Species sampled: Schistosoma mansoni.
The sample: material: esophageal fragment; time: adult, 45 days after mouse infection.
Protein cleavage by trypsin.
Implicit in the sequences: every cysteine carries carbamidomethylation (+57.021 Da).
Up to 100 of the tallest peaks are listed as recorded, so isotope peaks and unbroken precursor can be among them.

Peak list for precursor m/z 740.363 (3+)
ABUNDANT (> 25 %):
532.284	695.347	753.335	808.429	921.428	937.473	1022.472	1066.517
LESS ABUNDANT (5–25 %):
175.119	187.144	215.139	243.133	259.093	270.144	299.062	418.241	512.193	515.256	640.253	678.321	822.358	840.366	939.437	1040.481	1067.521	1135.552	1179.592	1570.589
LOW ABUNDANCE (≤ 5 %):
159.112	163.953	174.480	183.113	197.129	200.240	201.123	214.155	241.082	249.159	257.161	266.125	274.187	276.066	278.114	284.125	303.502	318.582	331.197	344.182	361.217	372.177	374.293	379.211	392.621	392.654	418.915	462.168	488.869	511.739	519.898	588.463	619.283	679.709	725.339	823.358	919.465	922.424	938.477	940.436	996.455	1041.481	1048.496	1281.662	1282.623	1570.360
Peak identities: y1 +R 175.119, y2 +V 274.187, y3 +S 361.217, y4 +G 418.241, y5 +N 532.284, y6 +Y 695.347, y7 +L 808.429, y8 +E 937.473, y9 +E 1066.517, y10 +L 1179.592, b2 +DC 276.066, b4 +VH 512.193, b5 +Q 640.253, b6 +L 753.335, b7 +S 840.366, b8 +V 939.437, b9 +T 1040.481, y2-NH3 257.161, y5-NH3 515.256, y6-NH3 678.321, y8-H2O 919.465, b7-H2O 822.358, b8-H2O 921.428, b9-H2O 1022.472, b9-H2O^2 511.739, b10-H2O 1135.552, a6 725.339, internal LS-H2O 183.113, internal TL-CO 187.144, internal TL-H2O 197.129, internal LS 201.123, internal TL 215.139, internal EE-H2O 241.082, internal LE 243.133, internal EE 259.093, internal HQ 266.125, internal YN 278.114, internal TLE 344.182, internal LEE 372.177, internal HQL 379.211, b7-H2O M+1 823.358, b8-H2O M+1 922.424, y8 M+1 938.477, b8 M+1 940.436, b9 M+1 1041.481, y9 M+1 1067.521
What it could be:
- DCVHQLSVTLEELYNGSVR (confidence 99%)
Theoretical neutral mass: 2218.0688 Da
Share of listed intensity explained: 88%
Protein: Putative hsp40, subfamily A, members 1,2,4 (G4V805)
Protein positions: 106-124
Taxon: Schistosoma mansoni